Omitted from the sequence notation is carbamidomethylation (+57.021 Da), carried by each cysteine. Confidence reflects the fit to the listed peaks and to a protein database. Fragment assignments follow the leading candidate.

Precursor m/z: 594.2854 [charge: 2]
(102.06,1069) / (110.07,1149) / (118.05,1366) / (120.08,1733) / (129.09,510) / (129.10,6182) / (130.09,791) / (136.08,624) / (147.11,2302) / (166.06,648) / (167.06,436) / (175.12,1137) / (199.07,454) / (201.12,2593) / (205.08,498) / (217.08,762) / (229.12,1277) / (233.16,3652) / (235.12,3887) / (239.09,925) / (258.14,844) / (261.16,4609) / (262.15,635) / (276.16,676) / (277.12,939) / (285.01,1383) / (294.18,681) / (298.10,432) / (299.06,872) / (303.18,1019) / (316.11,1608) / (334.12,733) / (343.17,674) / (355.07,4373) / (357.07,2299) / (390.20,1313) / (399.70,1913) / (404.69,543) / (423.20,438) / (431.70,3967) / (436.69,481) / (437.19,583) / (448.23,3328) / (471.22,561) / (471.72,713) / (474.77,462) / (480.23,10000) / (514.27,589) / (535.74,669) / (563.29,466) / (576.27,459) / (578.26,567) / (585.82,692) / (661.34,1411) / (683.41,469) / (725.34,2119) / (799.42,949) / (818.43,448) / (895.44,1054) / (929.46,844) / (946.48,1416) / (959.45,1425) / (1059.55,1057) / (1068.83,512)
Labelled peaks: 175.12 y1 +R; 303.18 y2 +Q; 578.26 y4 +M(ox)Q; 725.34 y5 +F; 431.70 y6(2+) +H; 959.45 y7 +P; 480.23 y7(2+); 229.12 b2 +VE; 514.27 y4-CH4SO; 661.34 y5-CH4SO; 399.70 y6-CH4SO(2+); 448.23 y7-CH4SO(2+); 535.74 y8-H2O(2+); 201.12 a2; 102.06 Imm-E; 110.07 Imm-H; 120.08 Imm-F
Hits:
1. VEPHFM(ox)QQR (0.99)
Modifications: oxidation on M6; Calculated mass: 1186.5553 Da; Precursor error: +0.8 ppm; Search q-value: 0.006; Observed mass: 1186.556 Da; Order taken from the database: V1-E2, M6-Q7

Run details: Biological source: Marchantia polymorpha. The peptides come from proteins digested with trypsin. Run on Q Exactive Plus, fragmented with HCD.